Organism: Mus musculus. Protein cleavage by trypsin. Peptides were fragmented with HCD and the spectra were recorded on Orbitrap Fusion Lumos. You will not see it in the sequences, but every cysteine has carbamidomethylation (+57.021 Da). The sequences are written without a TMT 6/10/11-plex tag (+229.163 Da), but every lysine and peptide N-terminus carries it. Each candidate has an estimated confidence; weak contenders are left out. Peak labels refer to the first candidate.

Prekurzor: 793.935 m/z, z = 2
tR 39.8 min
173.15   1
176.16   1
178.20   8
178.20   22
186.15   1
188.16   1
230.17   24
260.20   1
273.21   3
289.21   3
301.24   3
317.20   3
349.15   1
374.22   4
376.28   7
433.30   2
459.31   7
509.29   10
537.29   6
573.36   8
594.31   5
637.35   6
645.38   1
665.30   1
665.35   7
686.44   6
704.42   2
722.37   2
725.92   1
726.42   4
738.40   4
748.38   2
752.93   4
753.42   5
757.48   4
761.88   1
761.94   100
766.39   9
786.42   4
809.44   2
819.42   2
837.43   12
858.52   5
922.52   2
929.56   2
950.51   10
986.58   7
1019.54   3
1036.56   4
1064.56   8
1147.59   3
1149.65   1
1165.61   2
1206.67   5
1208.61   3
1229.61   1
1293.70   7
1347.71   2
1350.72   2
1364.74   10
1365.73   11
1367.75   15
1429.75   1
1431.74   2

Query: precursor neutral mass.
The m/z less the proton mass (1.00728), all multiplied by 2, is 1585.855 Da.

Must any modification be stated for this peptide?
Yes. On the peptide: oxidation on M10.

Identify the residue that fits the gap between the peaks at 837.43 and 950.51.
A difference of 113.08 is observed; it matches leucine or isoleucine (L/I), residue mass 113.08.

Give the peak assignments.
230.17  whole tag
289.21  a1
317.20  b1
349.15  internal-GYGA
374.22  b2
376.28  y1
459.31  y2-CH4SO
509.29  a3
537.29  b3
573.36  y3-CH4SO
594.31  b4
637.35  y3
665.35  b5
686.44  y4-CH4SO
738.40  a6
748.38  b6-H2O
757.48  y5-CH4SO
761.94  precursor-CH4SO 2+
766.39  b6
809.44  a7
819.42  b7-H2O
837.43  b7
858.52  y6-CH4SO
922.52  y6
929.56  y7-CH4SO
950.51  b8
986.58  y8-CH4SO
1036.56  a9
1064.56  b9
1147.59  b10-CH4SO
1149.65  y9-CH4SO
1206.67  y10-CH4SO

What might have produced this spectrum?
SGYGATALNM[Oxidation]K - 0.99

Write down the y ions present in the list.
y1, y3 and y6.

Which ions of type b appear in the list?
b1, b2, b3, b4, b5, b6, b7, b8 and b9.

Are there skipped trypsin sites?
None present.